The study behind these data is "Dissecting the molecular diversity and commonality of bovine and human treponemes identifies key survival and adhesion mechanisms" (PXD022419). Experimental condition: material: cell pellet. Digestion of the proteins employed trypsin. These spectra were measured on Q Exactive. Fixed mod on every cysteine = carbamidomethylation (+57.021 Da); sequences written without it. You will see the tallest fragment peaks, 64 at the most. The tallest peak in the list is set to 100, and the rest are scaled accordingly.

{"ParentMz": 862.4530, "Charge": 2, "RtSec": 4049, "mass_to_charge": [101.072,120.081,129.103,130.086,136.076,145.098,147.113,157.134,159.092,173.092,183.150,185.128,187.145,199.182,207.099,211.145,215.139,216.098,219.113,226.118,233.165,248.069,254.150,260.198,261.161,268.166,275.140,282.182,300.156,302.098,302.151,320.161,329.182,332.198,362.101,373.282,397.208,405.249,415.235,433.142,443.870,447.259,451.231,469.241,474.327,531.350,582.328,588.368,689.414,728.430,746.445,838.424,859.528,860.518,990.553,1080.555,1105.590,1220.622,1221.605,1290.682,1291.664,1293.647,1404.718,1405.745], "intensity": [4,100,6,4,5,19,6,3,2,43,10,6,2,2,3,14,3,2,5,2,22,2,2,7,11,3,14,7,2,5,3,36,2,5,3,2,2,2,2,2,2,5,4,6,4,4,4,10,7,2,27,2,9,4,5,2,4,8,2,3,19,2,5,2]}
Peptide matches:
  TAFLADDMLGTGGTLLK (confidence 85%)
  TAFIADDMLGTGGTLLK (confidence 10%)
Leucine and isoleucine cannot be told apart here.
Modifications: none | Formula: C76H126N18O25S | Calculated monoisotopic mass: 1722.8862 Da | Precursor mass error: +3.0 ppm | Matched intensity: 79%
Marked peaks (best match):
immonium F 120.08
y1-H2O 129.10
y1-NH3 130.09
a2 145.10
y1 147.11
internal-LA-CO 157.13
b2 173.09
internal-LA 185.13
internal-TL-CO 187.15
internal-TL 215.14
internal-GTG 216.10
internal-AF 219.11
internal-FL-CO 233.17
y2 260.20
internal-FL 261.16
internal-LAD 300.16
internal-ADD 302.10
b3-H2O 302.15
b3 320.16
internal-LGTG 329.18
internal-AFL 332.20
internal-DDM 362.10
y3 373.28
b4-H2O 415.24
internal-ADDM 433.14
y4 474.33
y5 531.35
y6 588.37
y7 689.41
y8-H2O 728.43
y8 746.45
y9 859.53
y10 990.55
y11 1105.59
y12 1220.62
y13 1291.66
y14 1404.72